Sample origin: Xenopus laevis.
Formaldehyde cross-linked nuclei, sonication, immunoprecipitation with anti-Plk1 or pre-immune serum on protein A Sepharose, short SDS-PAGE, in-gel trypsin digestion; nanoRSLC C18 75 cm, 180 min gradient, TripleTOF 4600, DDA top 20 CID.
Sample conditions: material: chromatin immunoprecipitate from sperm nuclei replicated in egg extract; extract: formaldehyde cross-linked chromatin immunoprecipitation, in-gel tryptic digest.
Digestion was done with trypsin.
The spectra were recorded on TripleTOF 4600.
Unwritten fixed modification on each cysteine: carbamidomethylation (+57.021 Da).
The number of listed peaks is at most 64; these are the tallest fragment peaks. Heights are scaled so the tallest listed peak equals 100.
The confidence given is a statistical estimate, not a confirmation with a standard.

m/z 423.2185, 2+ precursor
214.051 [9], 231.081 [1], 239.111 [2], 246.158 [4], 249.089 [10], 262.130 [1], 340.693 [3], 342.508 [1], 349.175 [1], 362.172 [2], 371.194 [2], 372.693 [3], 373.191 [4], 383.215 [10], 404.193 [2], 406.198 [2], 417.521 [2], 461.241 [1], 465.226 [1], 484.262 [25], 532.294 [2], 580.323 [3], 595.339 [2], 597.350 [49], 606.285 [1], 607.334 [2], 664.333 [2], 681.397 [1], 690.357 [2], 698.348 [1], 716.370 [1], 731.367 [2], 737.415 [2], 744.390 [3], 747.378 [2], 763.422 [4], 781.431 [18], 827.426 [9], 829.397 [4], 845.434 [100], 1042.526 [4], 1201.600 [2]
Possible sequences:
* TM[+15.9949]ITHAR (secure)
Mods: oxidation on M2 | Precursor error: -0.1 ppm | Intensity explained: 70% | Cleavages seen: 5 of 6 | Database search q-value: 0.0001 | Observed mass: 844.422 Da
Ions assigned:
| m/z | ion |
|---|---|
| 246.158 | y2 |
| 383.215 | y3 |
| 484.262 | y4 |
| 597.350 | y5 |
| 744.390 | y6 |
| 372.693 | y6++ |
| 249.089 | b2 |
| 362.172 | b3 |
| 580.323 | y5-NH3 |
| 340.693 | y6-CH4SO++ |
| 231.081 | b2-H2O |
| 845.434 | prec |